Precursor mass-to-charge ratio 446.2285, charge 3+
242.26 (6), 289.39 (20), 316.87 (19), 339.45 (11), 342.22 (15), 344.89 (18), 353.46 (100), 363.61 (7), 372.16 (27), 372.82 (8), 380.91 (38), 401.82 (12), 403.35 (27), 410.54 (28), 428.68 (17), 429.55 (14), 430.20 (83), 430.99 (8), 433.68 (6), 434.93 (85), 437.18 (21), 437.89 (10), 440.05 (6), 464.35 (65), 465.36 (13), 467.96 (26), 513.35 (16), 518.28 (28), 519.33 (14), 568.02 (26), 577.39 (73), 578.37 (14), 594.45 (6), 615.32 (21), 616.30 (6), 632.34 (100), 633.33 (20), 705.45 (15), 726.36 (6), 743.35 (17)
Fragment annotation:
* 403.35 = y3 +NNR
* 518.28 = y4 +D
* 632.34 = y5 +N
* 316.87 = y5^2+
* 380.91 = y6^2+ +Q
* 437.18 = y7^2+ +I
* 464.35 = b4
* 577.39 = b5 +I
* 289.39 = b5^2+
* 705.45 = b6 +Q
* 353.46 = b6^2+
* 410.54 = b7^2+ +N
* 467.96 = b8^2+ +D
* 615.32 = y5-17
* 743.35 = y6-17
* 465.36 = b4 13C
* 578.37 = b5 13C
* 616.30 = y5-17 13C
* 633.33 = y5 13C
Possible sequences:
- NHIVIQNDNNR (secure, 99%)
Monoisotopic mass: 1335.6644 Da; Mass error: -0.5 ppm; Matched intensity: 62%; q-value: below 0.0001; Measured neutral mass: 1335.664 Da; Order taken from the database: N1-V4, N9-R11

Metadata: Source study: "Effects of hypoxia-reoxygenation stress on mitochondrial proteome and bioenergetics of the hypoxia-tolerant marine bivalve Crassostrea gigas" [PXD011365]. Sampled organism(s): Magallana gigas. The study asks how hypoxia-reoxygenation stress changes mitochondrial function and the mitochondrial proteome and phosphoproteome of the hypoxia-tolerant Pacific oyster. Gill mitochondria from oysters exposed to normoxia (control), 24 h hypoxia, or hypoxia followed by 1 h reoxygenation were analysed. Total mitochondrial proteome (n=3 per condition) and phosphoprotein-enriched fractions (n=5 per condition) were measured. Conditions of this sample: material: gill mitochondria; extract: phosphoprotein-enriched mitochondrial proteins. Proteolytic enzyme: trypsin. Fragment m/z values are accurate only to about 0.5.